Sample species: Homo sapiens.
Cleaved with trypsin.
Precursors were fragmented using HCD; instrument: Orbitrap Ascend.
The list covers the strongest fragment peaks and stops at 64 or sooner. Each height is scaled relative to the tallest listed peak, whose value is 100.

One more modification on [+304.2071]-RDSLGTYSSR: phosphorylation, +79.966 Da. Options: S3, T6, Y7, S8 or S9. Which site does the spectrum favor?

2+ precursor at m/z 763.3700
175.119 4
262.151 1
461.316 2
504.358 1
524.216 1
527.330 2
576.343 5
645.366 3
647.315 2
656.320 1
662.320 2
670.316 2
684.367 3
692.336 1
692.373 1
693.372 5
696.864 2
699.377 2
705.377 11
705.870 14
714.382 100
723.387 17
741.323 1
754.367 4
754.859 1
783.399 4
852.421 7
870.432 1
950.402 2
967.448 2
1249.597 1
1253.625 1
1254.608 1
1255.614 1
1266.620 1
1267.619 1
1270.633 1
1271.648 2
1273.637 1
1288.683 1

Result: site S3, [+304.2071]-RDS[+79.9663]LGTYSSR. S3 accounts for y6 at 670.316 and y7 at 783.399, which T6 cannot do. y6 at 670.316 and y7 at 783.399 can be matched with the modification on S3, but not with it on Y7. The evidence from y6 at 670.316 and y7 at 783.399 fits S3 and not S8.

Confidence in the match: 99%
Ions assigned:
mz,ion
175.119,y1
262.151,y2
461.316,b1
524.216,y9-18^2+
576.343,b2
645.366,b3-98
670.316,y6
714.382,parent-98^2+
754.367,parent-18^2+
754.859,parent-17^2+
783.399,y7
852.421,y8-98
950.402,y8
967.448,y9-98